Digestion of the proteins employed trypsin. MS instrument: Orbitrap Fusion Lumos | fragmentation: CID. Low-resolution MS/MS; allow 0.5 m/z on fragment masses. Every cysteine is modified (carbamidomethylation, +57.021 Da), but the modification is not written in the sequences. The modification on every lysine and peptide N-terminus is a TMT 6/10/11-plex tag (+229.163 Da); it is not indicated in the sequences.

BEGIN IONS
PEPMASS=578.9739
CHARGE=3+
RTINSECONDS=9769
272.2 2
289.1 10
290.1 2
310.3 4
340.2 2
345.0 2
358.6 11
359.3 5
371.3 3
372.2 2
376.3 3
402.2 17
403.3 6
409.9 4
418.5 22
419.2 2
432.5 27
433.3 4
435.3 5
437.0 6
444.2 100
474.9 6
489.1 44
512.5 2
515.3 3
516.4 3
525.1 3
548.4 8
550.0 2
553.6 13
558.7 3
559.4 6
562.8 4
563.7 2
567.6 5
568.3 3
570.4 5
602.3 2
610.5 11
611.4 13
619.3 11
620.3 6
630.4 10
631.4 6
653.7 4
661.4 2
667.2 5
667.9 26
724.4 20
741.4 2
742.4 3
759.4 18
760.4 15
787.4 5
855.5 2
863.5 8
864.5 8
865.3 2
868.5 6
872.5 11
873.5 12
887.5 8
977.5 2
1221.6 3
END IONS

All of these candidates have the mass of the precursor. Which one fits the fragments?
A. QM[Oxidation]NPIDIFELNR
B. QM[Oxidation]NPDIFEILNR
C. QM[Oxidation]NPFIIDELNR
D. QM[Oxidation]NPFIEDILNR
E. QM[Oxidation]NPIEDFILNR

D, i.e. QM[Oxidation]NPFIEDILNR. Matched b and y ions stand at 5 for A, 6 for B, 9 for C, 11 for D and 6 for E.

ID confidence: 99%
Peak identities: 289.1 (y2) | 402.2 (y3) | 515.3 (y4) | 630.4 (y5) | 759.4 (y6) | 872.5 (y7) | 437.0 (y7(2+)) | 619.3 (b3) | 863.5 (b5) | 432.5 (b5(2+)) | 489.1 (b6(2+)) | 553.6 (b7(2+)) | 724.4 (b10(2+)) | 272.2 (y2-NH3) | 741.4 (y6-H2O) | 742.4 (y6-NH3) | 403.3 (y3 13C) | 620.3 (b3 13C)